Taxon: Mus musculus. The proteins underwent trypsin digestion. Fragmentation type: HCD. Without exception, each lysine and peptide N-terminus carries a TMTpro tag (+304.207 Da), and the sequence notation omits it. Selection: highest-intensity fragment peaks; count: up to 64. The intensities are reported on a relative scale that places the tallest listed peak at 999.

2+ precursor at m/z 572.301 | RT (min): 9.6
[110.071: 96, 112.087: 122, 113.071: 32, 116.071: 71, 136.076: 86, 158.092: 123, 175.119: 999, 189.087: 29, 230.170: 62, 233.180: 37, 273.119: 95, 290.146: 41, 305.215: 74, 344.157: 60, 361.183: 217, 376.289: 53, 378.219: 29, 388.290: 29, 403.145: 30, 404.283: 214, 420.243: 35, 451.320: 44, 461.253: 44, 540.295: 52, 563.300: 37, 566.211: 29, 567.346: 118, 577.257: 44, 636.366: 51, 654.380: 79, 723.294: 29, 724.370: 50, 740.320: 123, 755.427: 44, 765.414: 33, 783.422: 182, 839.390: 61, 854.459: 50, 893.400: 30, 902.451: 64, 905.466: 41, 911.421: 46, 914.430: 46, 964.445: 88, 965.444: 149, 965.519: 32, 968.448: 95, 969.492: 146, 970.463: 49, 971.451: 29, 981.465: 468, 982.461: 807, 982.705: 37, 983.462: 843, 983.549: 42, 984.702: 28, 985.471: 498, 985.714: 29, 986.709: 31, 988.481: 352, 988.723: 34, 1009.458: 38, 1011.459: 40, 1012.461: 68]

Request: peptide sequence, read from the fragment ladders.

A neutral mass of 1142.587 Da follows from the precursor at m/z 572.301 with charge 2+.

For the y series, read from the C-terminus and start from water plus a proton (19.018):
y1 175.119: +156.101 = R
y2 290.146: +115.027 = D
y3 361.183: +71.037 = A
y5 577.257: +216.074 = a gap that fits C + L/I, or D + T, or E + S (order open)
y6 740.320: +163.063 = Y
The gap from the last y ion to the whole peptide (MH+) is 403.27, which corresponds to V with the terminal +304.21

Reading the b ions from the N-terminus, with a proton (1.007) as the start:
b1 404.283: +403.276 = V with the terminal +304.21
b2 567.346: +163.063 = Y
b3 654.380: +87.034 = S
b4 783.422: +129.042 = E
b5 854.459: +71.037 = A
b6 969.492: +115.033 = D
From the last b ion to the whole peptide (MH+ - H2O): 156.09 = R

So the match is VYSEADR, and its mass works out to 1142.589 Da.

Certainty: 99%
Fragment ions:
175.119 → y1
361.183 → y3
404.283 → b1
783.422 → b4
969.492 → b6
740.320 → y6
158.092 → y1-NH3
112.087 → imm. R-NH3
567.346 → b2
273.119 → y2-NH3
136.076 → imm. Y
654.380 → b3
305.215 → intact tag
344.157 → y3-NH3
376.289 → a1
636.366 → b3-H2O
854.459 → b5
755.427 → a4
577.257 → y5
290.146 → y2
563.300 → precursor-H2O++
765.414 → b4-H2O
403.145 → internal SEAD
723.294 → y6-NH3